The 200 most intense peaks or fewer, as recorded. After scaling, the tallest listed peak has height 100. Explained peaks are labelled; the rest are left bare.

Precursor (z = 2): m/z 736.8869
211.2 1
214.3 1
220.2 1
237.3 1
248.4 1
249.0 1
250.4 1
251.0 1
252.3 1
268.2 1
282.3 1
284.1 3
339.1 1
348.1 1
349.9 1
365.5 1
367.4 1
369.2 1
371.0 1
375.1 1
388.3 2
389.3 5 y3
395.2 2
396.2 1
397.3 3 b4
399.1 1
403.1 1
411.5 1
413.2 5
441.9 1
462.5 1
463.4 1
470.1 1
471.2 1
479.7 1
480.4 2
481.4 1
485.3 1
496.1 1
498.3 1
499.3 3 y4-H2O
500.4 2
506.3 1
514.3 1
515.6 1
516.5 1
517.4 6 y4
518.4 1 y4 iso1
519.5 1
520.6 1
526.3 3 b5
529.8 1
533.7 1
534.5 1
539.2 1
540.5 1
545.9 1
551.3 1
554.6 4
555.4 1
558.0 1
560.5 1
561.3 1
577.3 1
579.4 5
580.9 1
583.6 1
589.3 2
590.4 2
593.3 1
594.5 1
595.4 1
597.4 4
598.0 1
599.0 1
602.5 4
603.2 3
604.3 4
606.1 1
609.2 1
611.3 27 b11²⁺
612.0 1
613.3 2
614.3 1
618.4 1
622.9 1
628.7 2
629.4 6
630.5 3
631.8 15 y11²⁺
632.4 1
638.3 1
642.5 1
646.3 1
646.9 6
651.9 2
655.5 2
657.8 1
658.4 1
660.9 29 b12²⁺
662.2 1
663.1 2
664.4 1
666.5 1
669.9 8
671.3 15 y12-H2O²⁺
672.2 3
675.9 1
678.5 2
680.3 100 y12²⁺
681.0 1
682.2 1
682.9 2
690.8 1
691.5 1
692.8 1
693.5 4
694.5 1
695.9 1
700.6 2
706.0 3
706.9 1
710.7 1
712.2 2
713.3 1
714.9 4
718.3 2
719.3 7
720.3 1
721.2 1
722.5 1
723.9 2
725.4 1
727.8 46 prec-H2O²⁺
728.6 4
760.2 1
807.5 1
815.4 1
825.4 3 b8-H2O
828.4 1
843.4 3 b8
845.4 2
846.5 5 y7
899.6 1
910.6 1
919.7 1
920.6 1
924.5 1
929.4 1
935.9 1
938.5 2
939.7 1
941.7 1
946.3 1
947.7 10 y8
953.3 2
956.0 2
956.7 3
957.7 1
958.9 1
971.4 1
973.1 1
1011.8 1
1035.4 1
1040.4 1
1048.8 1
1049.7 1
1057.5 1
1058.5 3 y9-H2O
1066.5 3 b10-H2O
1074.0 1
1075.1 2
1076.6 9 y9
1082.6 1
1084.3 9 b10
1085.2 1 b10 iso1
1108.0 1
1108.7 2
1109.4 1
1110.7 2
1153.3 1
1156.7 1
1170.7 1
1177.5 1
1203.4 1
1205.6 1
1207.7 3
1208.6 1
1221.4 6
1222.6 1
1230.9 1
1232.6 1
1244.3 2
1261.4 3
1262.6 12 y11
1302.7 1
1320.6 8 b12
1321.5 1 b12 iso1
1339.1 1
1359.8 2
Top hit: IPGEETDTIQHVK[Label:13C(6)]
Confidence: very strong
Not ruled out: none in contention
Mods: a heavy SILAC label on K13; Calculated mass: 1471.7614 Da; Precursor error: -1.5 ppm; Share of listed intensity explained: 58%; Bonds covered: 10 of 12; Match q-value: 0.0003; Source protein: Carnitine O-palmitoyltransferase 1, liver isoform (Cpt1a, P97742); Residues: 317-329; Precursor neutral mass: 1471.759 Da; Stretches of unproven order: G3-E4, D7-T8

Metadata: The material is from Mus musculus. The digestion used trypsin. Tandem mass spectra were obtained on LTQ Orbitrap. The fragment scans are low resolution (about ±0.5 m/z).